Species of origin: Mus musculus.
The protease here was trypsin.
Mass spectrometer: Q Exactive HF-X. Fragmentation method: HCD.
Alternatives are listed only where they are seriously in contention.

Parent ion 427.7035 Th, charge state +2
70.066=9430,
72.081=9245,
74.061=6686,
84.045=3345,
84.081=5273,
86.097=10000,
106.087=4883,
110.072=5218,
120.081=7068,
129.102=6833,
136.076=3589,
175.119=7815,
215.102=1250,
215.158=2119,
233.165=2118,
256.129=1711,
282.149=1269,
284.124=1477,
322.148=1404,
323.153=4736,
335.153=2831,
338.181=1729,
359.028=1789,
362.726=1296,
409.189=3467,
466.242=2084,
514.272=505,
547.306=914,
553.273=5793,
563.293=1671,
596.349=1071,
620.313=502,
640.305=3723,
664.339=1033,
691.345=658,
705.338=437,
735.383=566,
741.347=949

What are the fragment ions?
175.12 y1; 338.18 y2; 466.24 y3; 553.27 y4; 640.31 y5; 741.35 y6; 215.10 b2; 284.12 b3-H2O; 74.06 imm(T); 84.05 imm(Q-NH3); 136.08 imm(Y)

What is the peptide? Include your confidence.
(ac)-ATSSQYR, very high, 99%